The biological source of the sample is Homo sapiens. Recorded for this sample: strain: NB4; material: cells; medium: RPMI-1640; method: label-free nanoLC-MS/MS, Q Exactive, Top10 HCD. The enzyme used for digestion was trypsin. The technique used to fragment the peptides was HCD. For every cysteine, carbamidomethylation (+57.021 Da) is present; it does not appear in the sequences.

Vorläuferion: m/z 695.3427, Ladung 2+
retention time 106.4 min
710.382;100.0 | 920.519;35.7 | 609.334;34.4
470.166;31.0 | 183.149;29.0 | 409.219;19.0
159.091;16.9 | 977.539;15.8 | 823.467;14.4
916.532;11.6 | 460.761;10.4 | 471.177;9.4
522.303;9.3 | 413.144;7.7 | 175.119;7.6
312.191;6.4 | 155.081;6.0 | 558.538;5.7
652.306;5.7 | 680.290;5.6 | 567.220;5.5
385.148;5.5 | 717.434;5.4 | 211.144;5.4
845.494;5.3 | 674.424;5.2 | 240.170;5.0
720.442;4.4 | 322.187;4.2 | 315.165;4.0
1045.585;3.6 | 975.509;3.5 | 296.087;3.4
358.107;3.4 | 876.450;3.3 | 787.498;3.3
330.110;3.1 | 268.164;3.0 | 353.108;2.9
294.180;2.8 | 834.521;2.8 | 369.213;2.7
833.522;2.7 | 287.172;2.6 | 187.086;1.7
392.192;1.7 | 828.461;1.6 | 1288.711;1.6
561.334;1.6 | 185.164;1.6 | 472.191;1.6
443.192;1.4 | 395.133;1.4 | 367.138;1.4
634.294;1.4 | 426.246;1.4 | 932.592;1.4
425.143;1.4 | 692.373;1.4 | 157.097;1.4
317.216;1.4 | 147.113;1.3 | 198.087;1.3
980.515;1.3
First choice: (-17.03)-QDWGPITSISFR
How sure: very high, 99%
Molecular formula: C64H92N16O19; Calculated monoisotopic mass: 1388.6725 Da; Mass error: -1.2 ppm; From protein: WD repeat-containing protein 36 (WDR36, Q8NI36); Protein positions: 231-242; Precursor neutral mass: 1388.671 Da; Residues the ladder does not order: Q1-W3
Fragment matches: 175.119 y1 | 322.187 y2 | 409.219 y3 | 522.303 y4 | 609.334 y5 | 710.382 y6 | 823.467 y7 | 920.519 y8 | 460.761 y8^2+ | 977.539 y9 | 413.144 b3 | 470.166 b4 | 567.220 b5 | 392.192 y3-NH3 | 692.373 y6-H2O | 395.133 b3-H2O | 385.148 a3 | 155.081 internal-GP | 183.149 internal-PI-CO | 211.144 internal-PI | 268.164 internal-GPI | 294.180 internal-PIT-H2O | 312.191 internal-PIT | 369.213 internal-GPIT | 159.091 imm. W